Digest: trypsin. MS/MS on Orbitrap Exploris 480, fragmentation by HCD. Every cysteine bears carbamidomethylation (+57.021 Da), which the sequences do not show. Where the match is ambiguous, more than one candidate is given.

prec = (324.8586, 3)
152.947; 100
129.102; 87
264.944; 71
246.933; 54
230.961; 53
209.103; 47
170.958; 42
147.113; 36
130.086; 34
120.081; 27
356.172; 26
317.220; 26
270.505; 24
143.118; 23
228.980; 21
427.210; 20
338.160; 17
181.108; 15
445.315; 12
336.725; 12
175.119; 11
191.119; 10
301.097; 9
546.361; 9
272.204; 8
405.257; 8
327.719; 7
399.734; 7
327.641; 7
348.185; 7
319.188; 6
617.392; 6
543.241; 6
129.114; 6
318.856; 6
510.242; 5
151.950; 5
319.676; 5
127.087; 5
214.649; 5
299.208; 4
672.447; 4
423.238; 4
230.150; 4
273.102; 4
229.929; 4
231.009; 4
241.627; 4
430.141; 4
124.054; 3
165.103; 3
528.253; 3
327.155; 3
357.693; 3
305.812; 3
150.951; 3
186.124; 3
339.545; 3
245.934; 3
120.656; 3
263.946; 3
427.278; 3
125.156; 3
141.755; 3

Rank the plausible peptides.
- HAFATKGIK | high, 99%

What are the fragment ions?
- immonium F, 120.081
- y1-H2O, 129.102
- y1-NH3, 130.086
- y1, 147.113
- a2, 181.108
- b2, 209.103
- y4-NH3^2+, 214.649
- y3-H2O, 299.208
- y3, 317.220
- precursor-H2O^3+, 318.856
- precursor-NH3^3+, 319.188
- b6-H2O^2+, 319.676
- b3-H2O, 338.160
- b7-H2O^2+, 348.185
- b3, 356.172
- b4, 427.210
- y4, 445.315
- b5-H2O, 510.242
- b5, 528.253
- y5, 546.361
- y6, 617.392

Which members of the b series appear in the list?
b2, b3, b4 and b5.

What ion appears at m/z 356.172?
What appears at m/z 356.172 is b3, namely the first 3 residues (HAF), charge 1+.

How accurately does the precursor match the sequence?
theoretical_mz=324.8590; error=-1.3 ppm.